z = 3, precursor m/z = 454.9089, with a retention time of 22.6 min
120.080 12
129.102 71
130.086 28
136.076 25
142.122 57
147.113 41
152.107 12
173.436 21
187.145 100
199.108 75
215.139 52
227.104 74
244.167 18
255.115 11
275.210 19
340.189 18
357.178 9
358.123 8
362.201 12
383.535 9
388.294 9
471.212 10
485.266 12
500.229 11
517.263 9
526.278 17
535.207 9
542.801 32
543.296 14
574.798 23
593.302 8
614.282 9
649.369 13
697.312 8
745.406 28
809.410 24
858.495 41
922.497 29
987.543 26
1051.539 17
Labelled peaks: {"147.113": "y1 +K", "275.210": "y2 +K", "388.294": "y3 +L", "649.369": "y5 +NM[Oxidation]", "809.410": "y6 +C[Carbamidomethyl]", "922.497": "y7 +L", "1051.539": "y8 +E", "526.278": "y8(2+)", "574.798": "y9(2+) +P", "383.535": "y9(3+)", "215.139": "b2 +IT", "129.102": "y1-H2O", "130.086": "y1-NH3", "745.406": "y6-CH4SO", "858.495": "y7-CH4SO", "987.543": "y8-CH4SO", "517.263": "y8-H2O(2+)", "542.801": "y9-CH4SO(2+)", "187.145": "a2", "340.189": "PEL internal", "535.207": "LC[Carbamidomethyl]NM[Oxidation] internal"}
Peptide call: ITPELC[Carbamidomethyl]NM[Oxidation]LKK
Conf.: firm
Modified residues: carbamidomethylation on C6 and oxidation on M8
Bonds covered: 8 of 10
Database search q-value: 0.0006
Protein: L-lysine 2,3-aminomutase (kamA, Q8RHX4)
Position in protein: 213-223
Organism: Fusobacterium nucleatum

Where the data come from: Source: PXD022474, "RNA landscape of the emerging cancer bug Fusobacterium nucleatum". Sample from Fusobacterium nucleatum subsp. nucleatum ATCC 23726. Sample details: strain: ATCC 23726. For digestion, trypsin was used. Mass spectrometer: Orbitrap Fusion. Fragmentation method: HCD.